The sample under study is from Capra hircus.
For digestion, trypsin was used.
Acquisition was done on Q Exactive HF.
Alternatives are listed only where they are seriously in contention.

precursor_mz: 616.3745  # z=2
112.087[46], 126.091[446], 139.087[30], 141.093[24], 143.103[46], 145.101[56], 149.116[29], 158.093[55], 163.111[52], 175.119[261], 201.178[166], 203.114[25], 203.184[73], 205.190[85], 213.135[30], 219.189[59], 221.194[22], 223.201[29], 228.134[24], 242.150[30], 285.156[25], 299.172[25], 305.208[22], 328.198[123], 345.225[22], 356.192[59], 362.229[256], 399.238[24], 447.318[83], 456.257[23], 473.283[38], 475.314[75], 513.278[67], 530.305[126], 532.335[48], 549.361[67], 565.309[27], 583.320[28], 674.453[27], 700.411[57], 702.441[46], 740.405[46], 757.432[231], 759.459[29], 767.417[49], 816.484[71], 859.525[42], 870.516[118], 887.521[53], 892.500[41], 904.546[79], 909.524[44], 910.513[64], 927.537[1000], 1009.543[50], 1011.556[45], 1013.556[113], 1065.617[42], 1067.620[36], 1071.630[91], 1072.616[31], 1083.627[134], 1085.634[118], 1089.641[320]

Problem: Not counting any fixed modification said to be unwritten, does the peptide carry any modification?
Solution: The answer is yes: an iTRAQ 8-plex tag on the N-terminus.

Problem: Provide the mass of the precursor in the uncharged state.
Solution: With 1.00728 as the proton mass, (m/z − 1.00728) × 2 = 1230.734 Da.

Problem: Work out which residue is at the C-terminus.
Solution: Arginine (R).

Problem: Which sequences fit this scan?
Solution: {"(itraq8)-GLRAGGALGR": "98%"}

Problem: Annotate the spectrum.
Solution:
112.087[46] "imm R-NH3", 126.091[446] "unknown", 139.087[30] "unknown", 141.093[24] "unknown", 143.103[46] "unknown", 145.101[56] "unknown", 149.116[29] "unknown", 158.093[55] "y1-NH3", 163.111[52] "unknown", 175.119[261] "y1", 201.178[166] "unknown", 203.114[25] "unknown", 203.184[73] "unknown", 205.190[85] "unknown", 213.135[30] "unknown", 219.189[59] "unknown", 221.194[22] "unknown", 223.201[29] "unknown", 228.134[24] "unknown", 242.150[30] "unknown", 285.156[25] "unknown", 299.172[25] "unknown", 305.208[22] "cleaved tag", 328.198[123] "y3-NH3", 345.225[22] "y3", 356.192[59] "unknown", 362.229[256] "b1", 399.238[24] "y4-NH3", 447.318[83] "a2", 456.257[23] "y5-NH3", 473.283[38] "y5", 475.314[75] "b2", 513.278[67] "y6-NH3", 530.305[126] "y6", 532.335[48] "unknown", 549.361[67] "unknown", 565.309[27] "unknown", 583.320[28] "unknown", 674.453[27] "a4", 700.411[57] "unknown", 702.441[46] "b4", 740.405[46] "y8-NH3", 757.432[231] "y8", 759.459[29] "b5", 767.417[49] "unknown", 816.484[71] "b6", 859.525[42] "unknown", 870.516[118] "y9", 887.521[53] "b7", 892.500[41] "unknown", 904.546[79] "unknown", 909.524[44] "unknown", 910.513[64] "unknown", 927.537[1000] "unknown", 1009.543[50] "unknown", 1011.556[45] "unknown", 1013.556[113] "unknown", 1065.617[42] "unknown", 1067.620[36] "unknown", 1071.630[91] "unknown", 1072.616[31] "unknown", 1083.627[134] "unknown", 1085.634[118] "unknown", 1089.641[320] "unknown"

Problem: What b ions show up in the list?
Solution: b1, b2, b4, b5, b6 and b7.